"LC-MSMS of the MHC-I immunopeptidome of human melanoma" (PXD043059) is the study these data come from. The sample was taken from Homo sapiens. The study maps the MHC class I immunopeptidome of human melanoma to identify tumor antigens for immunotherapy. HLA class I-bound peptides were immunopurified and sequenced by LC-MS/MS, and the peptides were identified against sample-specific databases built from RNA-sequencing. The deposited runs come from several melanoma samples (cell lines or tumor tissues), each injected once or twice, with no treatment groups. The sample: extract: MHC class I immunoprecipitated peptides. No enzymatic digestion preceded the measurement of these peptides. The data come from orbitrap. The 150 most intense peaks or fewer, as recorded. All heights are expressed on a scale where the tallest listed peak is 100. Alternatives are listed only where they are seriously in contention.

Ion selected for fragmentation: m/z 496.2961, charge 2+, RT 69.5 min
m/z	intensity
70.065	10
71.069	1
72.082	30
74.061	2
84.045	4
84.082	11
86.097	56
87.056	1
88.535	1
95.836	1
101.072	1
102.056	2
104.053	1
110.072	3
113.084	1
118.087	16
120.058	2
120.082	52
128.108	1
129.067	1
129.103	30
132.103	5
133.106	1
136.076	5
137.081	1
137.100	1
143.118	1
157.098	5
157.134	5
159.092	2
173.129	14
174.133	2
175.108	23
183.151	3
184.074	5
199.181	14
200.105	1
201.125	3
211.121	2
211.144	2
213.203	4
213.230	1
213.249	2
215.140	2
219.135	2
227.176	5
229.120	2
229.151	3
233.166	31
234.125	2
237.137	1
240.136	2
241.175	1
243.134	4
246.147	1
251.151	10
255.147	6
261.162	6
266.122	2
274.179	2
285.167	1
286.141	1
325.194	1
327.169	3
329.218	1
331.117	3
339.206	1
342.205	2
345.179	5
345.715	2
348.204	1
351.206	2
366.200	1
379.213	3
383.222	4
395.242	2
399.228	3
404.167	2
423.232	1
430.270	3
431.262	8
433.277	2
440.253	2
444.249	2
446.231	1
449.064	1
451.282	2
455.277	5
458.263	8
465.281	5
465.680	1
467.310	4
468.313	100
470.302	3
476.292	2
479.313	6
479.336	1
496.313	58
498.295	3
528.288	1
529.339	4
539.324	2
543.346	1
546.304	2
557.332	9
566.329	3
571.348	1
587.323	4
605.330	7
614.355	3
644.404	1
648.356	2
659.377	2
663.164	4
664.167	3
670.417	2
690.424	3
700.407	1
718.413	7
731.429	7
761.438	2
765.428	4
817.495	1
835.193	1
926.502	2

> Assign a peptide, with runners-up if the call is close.
FLSKEIVGV, probability 99%

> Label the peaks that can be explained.
y1: 118.087
y2: 175.108
y3: 274.179
y6: 644.404
y7: 731.429
b2: 261.162
b4: 476.292
b5: 605.330
b6: 718.413
b7: 817.495
y2-H2O: 157.098
y5-H2O: 498.295
b5-H2O: 587.323
b6-H2O: 700.407
b6-NH3²⁺: 351.206
a2: 233.166
a6: 690.424
int. SKE-H2O: 327.169
int. LSK: 329.218
int. EIV: 342.205
int. SKE: 345.179
int. EIVG: 399.228
int. LSKE: 458.263
int. KEIV: 470.302
V immonium: 72.082
E-H2O immonium: 84.045
K-NH3 immonium: 84.082
L/I immonium: 86.097
E immonium: 102.056
F immonium: 120.082

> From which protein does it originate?
Man(5)GlcNAc(2)-PP-dolichol translocation protein RFT1 (RFT1, Q96AA3), residues 38 to 46.

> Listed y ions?
y1, y2, y3, y6 and y7.

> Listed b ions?
b2, b4, b5, b6 and b7.

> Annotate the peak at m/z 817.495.
It is b7 at m/z 817.495: the first 7 residues (FLSKEIV), charge 1+.